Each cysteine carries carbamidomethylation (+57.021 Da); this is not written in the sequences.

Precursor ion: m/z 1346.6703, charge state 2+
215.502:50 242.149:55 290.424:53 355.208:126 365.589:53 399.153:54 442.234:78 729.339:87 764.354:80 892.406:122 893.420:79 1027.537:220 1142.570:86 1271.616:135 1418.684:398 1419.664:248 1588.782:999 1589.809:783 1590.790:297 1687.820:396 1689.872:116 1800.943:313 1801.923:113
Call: LQEASEAYLVGLFEDTNLCAIHAK
Probability correct: 0.90
Runners-up: none found
PTMs: only the fixed ones
Elemental formula: C119H186N30O39S
Cleavages seen: 11 of 23
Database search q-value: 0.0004
Neutral mass: 2691.326 Da
Residues whose order the peaks leave open: L1-Q2, E3-A4, S5-A7, G11-L12, T16-I21, H22-K24
Ion assignments: 242.149 is b2; 355.208 is y3; 442.234 is b4; 729.339 is b7; 892.406 is b8; 1027.537 is y9; 1142.570 is y10; 1271.616 is y11; 1418.684 is y12; 1588.782 is y14; 1687.820 is y15; 1800.943 is y16

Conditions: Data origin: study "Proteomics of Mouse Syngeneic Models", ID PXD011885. The sample was sourced from Mus musculus. Experimental condition: strain: EMT6; tumor type: breast cancer; extract: membrane-enriched fraction. Enzyme: trypsin. Tandem mass spectra were obtained on Q Exactive by means of HCD fragmentation.